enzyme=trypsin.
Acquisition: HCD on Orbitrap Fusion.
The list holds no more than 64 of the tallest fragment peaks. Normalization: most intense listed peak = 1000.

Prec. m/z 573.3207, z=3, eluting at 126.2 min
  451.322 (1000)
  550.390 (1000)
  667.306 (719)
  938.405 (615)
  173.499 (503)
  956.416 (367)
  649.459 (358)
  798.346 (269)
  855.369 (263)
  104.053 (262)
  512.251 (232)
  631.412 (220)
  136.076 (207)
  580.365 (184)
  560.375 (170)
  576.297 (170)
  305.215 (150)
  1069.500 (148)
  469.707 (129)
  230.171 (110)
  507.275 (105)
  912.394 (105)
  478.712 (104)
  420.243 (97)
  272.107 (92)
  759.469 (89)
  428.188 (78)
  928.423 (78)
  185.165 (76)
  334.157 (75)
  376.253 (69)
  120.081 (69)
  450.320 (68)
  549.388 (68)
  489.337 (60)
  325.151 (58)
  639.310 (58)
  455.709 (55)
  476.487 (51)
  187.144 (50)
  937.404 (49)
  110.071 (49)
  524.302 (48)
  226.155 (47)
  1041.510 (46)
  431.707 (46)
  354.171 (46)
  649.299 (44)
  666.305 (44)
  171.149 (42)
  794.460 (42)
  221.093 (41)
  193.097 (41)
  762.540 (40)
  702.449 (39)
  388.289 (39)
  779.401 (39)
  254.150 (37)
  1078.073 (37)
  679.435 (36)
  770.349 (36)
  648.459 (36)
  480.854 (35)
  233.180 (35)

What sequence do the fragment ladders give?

Precursor (3+) at m/z 573.3207: neutral mass 1716.940 Da.

y ladder from the C-terminus, baseline water + proton = 19.018:
y1 451.322: +432.304 = K(+304.21)
y2 550.390: +99.068 = V
y3 649.459: +99.069 = V
y4 762.540: +113.081 = L/I
From the last y ion up to MH+: 955.41 = a gap, left open

With a proton (1.007) as the starting point, the b ladder from the N-terminus reads:
b1 420.243: +419.236 = D with the terminal +304.21
b2 507.275: +87.032 = S
b3 667.306: +160.031 = C(+57.02)
b4 798.346: +131.040 = M
b5 855.369: +57.023 = G
b6 956.416: +101.047 = T
b7 1069.500: +113.084 = L/I
Last b ion to whole peptide (MH+, less water): 630.44 = a gap, left open

Assigned peptide [+304.2071]-DSC[+57.0215]MGTLVVK[+304.2071], theoretical mass 1716.940 Da. The mass differences alone cannot distinguish L from I.

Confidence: high
Peaks accounted for: immonium M = 104.053 | tag ion = 305.215 | b1 = 420.243 | y1 = 451.322 | b2 = 507.275 | y2 = 550.390 | a3 = 639.310 | b3-18 = 649.299 | y3 = 649.459 | b3 = 667.306 | y4 = 762.540 | a4 = 770.349 | b4 = 798.346 | b5 = 855.369 | a6 = 928.423 | b6-18 = 938.405 | b6 = 956.416 | a7 = 1041.510 | b7 = 1069.500